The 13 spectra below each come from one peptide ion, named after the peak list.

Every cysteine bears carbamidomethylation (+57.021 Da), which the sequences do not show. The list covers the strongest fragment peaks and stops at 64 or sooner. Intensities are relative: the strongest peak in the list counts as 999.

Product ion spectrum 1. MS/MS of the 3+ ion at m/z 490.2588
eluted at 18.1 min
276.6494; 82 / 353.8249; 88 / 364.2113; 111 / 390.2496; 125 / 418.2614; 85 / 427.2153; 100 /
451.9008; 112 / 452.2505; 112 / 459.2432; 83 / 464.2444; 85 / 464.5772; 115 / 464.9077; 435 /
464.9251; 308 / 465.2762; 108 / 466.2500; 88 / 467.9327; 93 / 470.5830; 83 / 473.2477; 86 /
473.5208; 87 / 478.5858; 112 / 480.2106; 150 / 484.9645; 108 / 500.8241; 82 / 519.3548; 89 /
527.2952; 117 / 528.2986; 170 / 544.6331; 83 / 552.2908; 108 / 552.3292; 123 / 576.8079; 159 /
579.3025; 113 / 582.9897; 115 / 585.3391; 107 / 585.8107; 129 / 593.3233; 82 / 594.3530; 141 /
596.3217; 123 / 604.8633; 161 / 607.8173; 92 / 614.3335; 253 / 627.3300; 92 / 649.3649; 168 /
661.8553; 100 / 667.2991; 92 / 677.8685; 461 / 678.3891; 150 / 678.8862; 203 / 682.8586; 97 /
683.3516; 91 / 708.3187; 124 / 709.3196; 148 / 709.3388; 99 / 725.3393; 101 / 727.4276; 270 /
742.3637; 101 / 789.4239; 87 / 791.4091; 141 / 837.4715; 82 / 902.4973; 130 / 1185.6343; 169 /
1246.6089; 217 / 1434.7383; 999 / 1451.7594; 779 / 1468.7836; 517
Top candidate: NGWRVELSHKDK
Probability correct: 0.90
Other candidates: none close
Fragment annotation: 364.2113 is y6++; 452.2505 is y11+++; 527.2952 is y4+; 596.3217 is y5-H2O+; 614.3335 is y5+; 649.3649 is y10++; 677.8685 is y11++; 725.3393 is b6-NH3+; 727.4276 is y6+; 742.3637 is b6+; 1468.7836 is p+

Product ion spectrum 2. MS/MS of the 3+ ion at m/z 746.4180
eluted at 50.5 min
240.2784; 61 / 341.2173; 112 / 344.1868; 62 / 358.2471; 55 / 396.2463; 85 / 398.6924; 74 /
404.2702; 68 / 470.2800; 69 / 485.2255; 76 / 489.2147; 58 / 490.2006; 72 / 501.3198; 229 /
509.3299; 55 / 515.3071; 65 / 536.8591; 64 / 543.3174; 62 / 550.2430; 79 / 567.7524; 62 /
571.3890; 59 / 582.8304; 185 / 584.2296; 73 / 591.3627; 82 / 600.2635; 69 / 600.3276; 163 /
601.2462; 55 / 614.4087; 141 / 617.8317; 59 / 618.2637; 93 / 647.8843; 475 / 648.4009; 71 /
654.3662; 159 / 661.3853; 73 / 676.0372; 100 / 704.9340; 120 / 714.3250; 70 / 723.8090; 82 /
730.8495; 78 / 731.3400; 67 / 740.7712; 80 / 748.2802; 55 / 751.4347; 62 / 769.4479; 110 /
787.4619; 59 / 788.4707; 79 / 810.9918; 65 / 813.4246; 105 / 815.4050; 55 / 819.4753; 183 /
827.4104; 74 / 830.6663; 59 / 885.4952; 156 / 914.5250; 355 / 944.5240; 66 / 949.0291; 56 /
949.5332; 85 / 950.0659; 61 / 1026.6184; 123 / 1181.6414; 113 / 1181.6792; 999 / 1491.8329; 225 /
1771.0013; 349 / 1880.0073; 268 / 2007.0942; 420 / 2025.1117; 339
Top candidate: IVQQMTEIIPGLQGDLPTKR
Probability correct: 0.90
Other candidates: none close
Fragment annotation: 341.2173 is b3+; 344.1868 is internal TEI; 404.2702 is y3+; 490.2006 is internal QMTE; 501.3198 is y4+; 582.8304 is y11-NH3++; 600.3276 is b5+; 614.4087 is y5+; 647.8843 is y12++; 819.4753 is y15++; 914.5250 is y8+; 949.0291 is y17++; 949.5332 is y17++ 13C; 1181.6792 is y11+; 1880.0073 is y17-NH3+; 2007.0942 is y18-H2O+; 2025.1117 is y18+

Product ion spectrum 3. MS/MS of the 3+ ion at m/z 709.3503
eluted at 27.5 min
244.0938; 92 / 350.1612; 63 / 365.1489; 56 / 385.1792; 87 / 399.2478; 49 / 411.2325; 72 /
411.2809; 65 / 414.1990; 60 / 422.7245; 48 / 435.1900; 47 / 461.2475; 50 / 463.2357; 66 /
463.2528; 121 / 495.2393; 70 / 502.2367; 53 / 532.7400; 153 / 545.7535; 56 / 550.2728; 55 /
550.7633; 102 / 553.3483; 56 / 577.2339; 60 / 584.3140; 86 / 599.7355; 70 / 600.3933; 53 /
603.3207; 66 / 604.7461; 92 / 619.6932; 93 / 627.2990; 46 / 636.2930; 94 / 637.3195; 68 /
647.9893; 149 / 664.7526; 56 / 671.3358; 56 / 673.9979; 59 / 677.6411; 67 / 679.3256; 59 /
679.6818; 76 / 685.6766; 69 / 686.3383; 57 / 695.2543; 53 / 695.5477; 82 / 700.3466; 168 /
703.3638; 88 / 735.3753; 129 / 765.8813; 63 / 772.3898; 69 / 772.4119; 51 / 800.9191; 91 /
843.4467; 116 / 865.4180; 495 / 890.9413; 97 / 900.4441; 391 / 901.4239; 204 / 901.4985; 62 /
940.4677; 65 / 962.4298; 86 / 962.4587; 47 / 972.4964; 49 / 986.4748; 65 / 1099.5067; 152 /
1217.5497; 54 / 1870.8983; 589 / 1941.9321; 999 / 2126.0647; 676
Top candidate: AIAAAEAEKTAPDNFYCKR
Probability correct: 0.90
Other candidates: none close
Fragment annotation: 463.2528 is y3+; 627.2990 is y10-H2O++; 636.2930 is y10++; 685.6766 is y18+++; 700.3466 is y11++; 703.3638 is p-H2O+++; 900.4441 is y15++; 962.4587 is y17-H2O++; 1099.5067 is y8+; 1870.8983 is y16+; 1941.9321 is y17+; 2126.0647 is p+

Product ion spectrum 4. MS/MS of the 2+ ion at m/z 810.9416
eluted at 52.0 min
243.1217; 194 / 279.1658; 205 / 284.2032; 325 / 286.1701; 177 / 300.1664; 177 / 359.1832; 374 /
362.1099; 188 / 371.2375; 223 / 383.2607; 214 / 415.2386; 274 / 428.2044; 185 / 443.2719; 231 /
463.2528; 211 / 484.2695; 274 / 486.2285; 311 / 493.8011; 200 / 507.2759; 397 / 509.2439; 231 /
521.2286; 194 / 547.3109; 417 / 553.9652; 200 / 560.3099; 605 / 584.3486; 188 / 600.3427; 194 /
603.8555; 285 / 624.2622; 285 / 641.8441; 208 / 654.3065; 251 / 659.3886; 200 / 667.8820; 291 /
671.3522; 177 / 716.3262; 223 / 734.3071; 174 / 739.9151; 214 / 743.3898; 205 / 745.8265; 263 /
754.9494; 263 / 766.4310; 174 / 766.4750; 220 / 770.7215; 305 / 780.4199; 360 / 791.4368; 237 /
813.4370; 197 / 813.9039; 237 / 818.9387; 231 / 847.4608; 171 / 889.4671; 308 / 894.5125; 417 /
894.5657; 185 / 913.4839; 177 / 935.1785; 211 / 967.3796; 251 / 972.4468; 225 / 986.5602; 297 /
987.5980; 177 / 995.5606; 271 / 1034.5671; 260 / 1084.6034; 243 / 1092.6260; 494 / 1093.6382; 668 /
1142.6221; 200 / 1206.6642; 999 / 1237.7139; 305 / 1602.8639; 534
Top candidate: AVMLNPTSAILYATR
Probability correct: 0.90
Other candidates: none close
Fragment annotation: 415.2386 is b4+; 766.4310 is y14-H2O++; 894.5125 is y8+; 995.5606 is y9+; 1092.6260 is y10+; 1093.6382 is b11-H2O+; 1206.6642 is y11+

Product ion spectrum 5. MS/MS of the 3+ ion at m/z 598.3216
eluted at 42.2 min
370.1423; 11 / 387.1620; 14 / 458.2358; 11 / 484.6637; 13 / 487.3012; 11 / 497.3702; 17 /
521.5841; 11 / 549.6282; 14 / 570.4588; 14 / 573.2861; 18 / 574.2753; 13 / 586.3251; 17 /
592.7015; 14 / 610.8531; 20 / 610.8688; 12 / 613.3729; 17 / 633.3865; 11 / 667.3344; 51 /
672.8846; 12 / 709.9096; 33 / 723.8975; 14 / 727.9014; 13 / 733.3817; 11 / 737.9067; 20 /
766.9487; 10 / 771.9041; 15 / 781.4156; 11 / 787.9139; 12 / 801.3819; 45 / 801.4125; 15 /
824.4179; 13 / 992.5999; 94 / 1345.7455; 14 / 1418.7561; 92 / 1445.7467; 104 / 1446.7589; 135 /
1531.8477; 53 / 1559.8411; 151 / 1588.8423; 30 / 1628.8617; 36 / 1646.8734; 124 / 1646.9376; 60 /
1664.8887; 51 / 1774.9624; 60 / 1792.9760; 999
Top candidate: SVDRDLDVYRNLLSK
Probability correct: 0.99
Other candidates: none close
Fragment annotation: 458.2358 is b4+; 610.8531 is y10++; 667.3344 is b11++; 737.9067 is y12-NH3++; 771.9041 is b13-NH3++; 801.3819 is b7+; 992.5999 is y8+; 1418.7561 is a12+; 1446.7589 is b12+; 1531.8477 is a13+; 1559.8411 is b13+; 1588.8423 is y13-H2O+; 1628.8617 is b14-H2O+; 1646.8734 is b14+; 1792.9760 is p+

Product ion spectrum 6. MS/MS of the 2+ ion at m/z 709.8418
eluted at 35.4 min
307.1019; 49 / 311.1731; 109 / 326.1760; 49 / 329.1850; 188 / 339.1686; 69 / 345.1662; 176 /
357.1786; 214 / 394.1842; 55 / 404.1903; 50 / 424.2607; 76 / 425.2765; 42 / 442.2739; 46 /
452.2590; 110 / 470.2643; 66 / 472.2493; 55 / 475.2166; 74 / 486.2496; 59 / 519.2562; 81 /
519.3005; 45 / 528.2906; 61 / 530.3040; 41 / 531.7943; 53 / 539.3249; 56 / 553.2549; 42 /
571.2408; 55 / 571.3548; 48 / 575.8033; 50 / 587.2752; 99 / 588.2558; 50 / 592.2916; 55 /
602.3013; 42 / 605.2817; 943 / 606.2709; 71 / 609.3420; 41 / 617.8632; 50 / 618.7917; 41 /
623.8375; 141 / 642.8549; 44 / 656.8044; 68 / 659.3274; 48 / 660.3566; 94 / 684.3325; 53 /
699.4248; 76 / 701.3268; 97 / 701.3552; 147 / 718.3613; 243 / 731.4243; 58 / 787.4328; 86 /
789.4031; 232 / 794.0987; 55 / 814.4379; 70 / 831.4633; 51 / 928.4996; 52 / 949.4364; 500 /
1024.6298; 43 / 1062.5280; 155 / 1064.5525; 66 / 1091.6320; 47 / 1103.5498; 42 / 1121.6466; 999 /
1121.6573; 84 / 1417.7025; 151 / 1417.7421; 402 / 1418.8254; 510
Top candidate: EGGLICALPNSCK
Probability correct: 0.90
Other candidates: none close
Fragment annotation: 329.1850 is a4+; 339.1686 is b4-H2O+; 357.1786 is b4+; 394.1842 is y3+; 452.2590 is b5-H2O+; 470.2643 is b5+; 475.2166 is y8++; 587.2752 is y5-H2O+; 588.2558 is y5-NH3+; 605.2817 is y5+; 701.3268 is b7+; 718.3613 is y6+; 789.4031 is y7+; 949.4364 is y8+; 1062.5280 is y9+

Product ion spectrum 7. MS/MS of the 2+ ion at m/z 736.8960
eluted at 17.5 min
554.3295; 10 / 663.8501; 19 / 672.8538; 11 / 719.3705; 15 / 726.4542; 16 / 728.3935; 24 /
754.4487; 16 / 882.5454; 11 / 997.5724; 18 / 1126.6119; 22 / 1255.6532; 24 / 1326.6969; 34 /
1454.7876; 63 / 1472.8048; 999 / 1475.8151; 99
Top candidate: FRLHSIKDEEAK
Probability correct: 0.90
Other candidates: none close
Fragment annotation: 554.3295 is b4+; 663.8501 is b11++; 719.3705 is y6+; 726.4542 is a6+; 728.3935 is p-NH3++; 754.4487 is b6+; 882.5454 is b7+; 997.5724 is b8+; 1126.6119 is b9+; 1255.6532 is b10+; 1326.6969 is b11+; 1472.8048 is p+

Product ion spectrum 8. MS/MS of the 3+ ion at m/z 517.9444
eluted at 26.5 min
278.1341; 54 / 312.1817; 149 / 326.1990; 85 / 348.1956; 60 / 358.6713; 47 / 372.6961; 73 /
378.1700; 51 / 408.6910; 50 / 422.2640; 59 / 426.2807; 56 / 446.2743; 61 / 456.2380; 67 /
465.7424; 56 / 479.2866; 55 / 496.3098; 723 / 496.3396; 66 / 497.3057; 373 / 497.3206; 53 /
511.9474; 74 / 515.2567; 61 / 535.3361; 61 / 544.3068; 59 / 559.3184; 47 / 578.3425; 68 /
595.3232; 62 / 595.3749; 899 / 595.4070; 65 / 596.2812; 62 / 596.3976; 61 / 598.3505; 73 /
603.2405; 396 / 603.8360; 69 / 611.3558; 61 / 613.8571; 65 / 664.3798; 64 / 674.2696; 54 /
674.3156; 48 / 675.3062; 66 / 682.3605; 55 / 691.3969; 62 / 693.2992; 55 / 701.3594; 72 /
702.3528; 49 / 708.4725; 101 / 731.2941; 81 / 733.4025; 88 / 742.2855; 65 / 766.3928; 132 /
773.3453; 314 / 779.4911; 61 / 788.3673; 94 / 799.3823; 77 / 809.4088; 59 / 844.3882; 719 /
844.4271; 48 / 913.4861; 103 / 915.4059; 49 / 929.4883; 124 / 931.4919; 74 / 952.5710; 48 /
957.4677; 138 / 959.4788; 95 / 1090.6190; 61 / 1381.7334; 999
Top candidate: GLCNRGDAIVALHR
Probability correct: 0.90
Other candidates: none close
Fragment annotation: 312.1817 is y2+; 378.1700 is b7-H2O++; 479.2866 is y4-NH3+; 496.3098 is y4+; 511.9474 is p-H2O+++; 578.3425 is y5-NH3+; 595.3749 is y5+; 611.3558 is y11++; 682.3605 is y12-H2O++; 773.3453 is b7+; 779.4911 is y7+; 844.3882 is b8+; 957.4677 is b9+; 1090.6190 is y10-NH3+; 1381.7334 is y12+

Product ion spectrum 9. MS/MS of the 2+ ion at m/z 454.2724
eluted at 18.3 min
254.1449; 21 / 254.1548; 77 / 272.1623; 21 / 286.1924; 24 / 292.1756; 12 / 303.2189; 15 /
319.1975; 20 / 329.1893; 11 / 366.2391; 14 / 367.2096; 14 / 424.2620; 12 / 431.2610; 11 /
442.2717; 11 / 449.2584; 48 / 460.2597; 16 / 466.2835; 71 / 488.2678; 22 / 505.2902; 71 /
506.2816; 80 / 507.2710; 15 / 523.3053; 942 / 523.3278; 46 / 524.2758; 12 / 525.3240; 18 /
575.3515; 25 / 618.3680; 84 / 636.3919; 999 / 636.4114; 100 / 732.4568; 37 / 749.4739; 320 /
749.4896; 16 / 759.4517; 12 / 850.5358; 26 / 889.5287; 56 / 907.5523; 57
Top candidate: GTILGYKR
Probability correct: 0.99
Other candidates: none close
Fragment annotation: 254.1548 is b3-H2O+; 272.1623 is b3+; 286.1924 is y2-NH3+; 303.2189 is y2+; 424.2620 is b5-H2O+; 442.2717 is b5+; 449.2584 is y3-NH3+; 466.2835 is y3+; 506.2816 is y4-NH3+; 523.3053 is y4+; 636.3919 is y5+; 732.4568 is y6-NH3+; 749.4739 is y6+; 850.5358 is y7+; 907.5523 is p+

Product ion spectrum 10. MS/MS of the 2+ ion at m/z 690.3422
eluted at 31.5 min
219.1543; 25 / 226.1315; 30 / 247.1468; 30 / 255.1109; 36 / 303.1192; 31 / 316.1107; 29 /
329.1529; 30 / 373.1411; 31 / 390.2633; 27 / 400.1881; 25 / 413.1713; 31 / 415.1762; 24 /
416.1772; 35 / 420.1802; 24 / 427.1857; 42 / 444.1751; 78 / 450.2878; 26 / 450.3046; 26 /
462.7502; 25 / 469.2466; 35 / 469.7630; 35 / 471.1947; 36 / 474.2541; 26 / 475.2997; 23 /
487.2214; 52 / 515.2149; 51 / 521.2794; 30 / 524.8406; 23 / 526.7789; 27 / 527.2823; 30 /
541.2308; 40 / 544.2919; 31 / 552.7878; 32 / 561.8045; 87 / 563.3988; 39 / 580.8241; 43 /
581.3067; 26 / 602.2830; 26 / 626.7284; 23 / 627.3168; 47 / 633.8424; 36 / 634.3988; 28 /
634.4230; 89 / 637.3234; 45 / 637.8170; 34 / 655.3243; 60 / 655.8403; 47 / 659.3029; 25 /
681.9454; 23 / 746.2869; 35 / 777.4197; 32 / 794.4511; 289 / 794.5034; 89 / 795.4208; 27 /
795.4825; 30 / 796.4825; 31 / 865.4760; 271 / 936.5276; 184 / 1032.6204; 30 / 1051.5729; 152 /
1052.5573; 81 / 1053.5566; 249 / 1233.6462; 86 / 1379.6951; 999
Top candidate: AGEADAACALFKR
Probability correct: 0.90
Other candidates: none close
Fragment annotation: 329.1529 is b4+; 444.1751 is b5+; 450.2878 is y3+; 487.2214 is a6+; 515.2149 is b6+; 552.7878 is y10-H2O++; 561.8045 is y10++; 634.3988 is y5+; 746.2869 is b8+; 777.4197 is y6-NH3+; 794.4511 is y6+; 865.4760 is y7+; 936.5276 is y8+

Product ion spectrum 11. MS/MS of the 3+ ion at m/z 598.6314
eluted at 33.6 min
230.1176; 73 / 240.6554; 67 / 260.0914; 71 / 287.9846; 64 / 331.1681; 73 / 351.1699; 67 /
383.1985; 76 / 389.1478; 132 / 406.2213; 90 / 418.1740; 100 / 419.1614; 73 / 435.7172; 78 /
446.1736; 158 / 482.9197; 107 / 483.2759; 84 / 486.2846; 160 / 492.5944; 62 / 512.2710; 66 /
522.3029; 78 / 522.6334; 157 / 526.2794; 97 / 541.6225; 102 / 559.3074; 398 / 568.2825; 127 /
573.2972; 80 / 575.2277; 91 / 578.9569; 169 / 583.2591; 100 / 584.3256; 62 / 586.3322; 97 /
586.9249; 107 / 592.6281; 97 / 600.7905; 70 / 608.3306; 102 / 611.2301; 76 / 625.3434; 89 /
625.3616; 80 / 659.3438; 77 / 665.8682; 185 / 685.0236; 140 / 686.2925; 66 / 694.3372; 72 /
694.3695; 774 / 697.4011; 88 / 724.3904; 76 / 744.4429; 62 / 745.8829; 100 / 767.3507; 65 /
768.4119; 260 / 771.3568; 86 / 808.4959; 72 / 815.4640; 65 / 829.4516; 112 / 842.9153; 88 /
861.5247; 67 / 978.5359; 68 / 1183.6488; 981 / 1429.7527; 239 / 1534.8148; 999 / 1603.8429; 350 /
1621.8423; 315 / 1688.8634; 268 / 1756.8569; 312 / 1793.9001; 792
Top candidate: DGSFGFPDRQKPTWR
Probability correct: 0.99
Other candidates: none close
Fragment annotation: 260.0914 is b3+; 389.1478 is b4-H2O+; 446.1736 is b5-H2O+; 486.2846 is y7++; 559.3074 is y4+; 592.6281 is p-H2O+++; 665.8682 is y10++; 694.3695 is y11++; 815.4640 is y6+; 1183.6488 is y9+; 1534.8148 is y12+; 1603.8429 is y13-H2O+; 1621.8423 is y13+; 1793.9001 is p+

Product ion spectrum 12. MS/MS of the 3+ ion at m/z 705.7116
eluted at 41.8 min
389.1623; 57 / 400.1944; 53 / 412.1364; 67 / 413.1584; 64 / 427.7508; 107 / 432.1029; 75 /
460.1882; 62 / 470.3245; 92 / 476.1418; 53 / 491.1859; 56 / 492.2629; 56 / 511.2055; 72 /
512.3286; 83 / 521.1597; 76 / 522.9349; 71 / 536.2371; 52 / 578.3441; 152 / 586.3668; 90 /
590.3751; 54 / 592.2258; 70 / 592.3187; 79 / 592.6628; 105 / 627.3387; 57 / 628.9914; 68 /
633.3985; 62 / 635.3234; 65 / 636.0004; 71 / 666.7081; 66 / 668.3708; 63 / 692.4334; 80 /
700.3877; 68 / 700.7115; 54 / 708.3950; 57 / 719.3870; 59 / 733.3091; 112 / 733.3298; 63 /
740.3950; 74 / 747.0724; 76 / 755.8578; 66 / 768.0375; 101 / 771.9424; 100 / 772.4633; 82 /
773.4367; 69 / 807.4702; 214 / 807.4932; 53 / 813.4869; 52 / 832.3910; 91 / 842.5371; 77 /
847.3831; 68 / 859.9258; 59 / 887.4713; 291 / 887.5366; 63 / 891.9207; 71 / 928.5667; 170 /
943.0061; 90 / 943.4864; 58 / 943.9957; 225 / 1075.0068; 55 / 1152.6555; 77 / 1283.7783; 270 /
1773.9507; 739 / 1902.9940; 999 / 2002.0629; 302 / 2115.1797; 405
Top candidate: IVECACVIELPELKGKEK
Probability correct: 0.90
Other candidates: none close
Fragment annotation: 521.1597 is internal ECAC; 733.3091 is b6+; 771.9424 is y13++; 813.4869 is y7-H2O+; 887.4713 is y15++; 928.5667 is y8+; 943.4864 is y16-NH3++; 1283.7783 is y11+; 1773.9507 is y15+; 1902.9940 is y16+; 2002.0629 is y17+

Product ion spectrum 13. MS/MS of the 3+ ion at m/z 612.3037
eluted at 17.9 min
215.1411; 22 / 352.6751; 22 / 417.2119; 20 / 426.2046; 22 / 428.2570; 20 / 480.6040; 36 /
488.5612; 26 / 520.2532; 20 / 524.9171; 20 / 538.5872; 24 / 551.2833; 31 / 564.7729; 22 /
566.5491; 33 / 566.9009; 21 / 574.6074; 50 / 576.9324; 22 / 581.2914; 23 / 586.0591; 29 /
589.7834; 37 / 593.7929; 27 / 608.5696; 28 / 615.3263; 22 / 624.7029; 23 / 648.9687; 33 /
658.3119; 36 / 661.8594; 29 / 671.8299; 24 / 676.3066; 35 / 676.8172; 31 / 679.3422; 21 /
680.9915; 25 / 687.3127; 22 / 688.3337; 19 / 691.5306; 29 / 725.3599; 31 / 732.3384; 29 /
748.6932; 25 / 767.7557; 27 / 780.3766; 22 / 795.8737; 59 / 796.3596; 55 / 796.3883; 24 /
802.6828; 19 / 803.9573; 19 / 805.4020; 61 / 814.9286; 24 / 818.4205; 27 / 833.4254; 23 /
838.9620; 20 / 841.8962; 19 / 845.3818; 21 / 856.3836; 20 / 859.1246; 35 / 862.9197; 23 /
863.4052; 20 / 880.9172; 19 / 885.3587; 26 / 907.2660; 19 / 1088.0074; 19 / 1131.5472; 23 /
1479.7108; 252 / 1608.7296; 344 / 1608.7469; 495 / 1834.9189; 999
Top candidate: LIEKENQEFDERER
Probability correct: 0.90
Other candidates: none close
Fragment annotation: 352.6751 is y5++; 417.2119 is y6-H2O++; 426.2046 is y6++; 676.3066 is y10++; 687.3127 is y5-NH3+; 688.3337 is b11++; 795.8737 is y12-H2O++; 796.3596 is y12-NH3++; 1131.5472 is b9+; 1479.7108 is y11+; 1608.7296 is y12+; 1834.9189 is p+

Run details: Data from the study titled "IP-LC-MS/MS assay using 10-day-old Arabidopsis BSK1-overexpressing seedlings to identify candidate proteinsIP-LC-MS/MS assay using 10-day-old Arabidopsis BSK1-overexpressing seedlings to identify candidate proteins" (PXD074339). Origin (species): Arabidopsis thaliana. The study seeks proteins that interact with the kinase BSK1 in Arabidopsis. Sample details: material: seedlings; time: 10 days; extract: anti-GFP immunoprecipitation. Digestion of the proteins employed trypsin. Acquisition: CID on timsTOF Pro.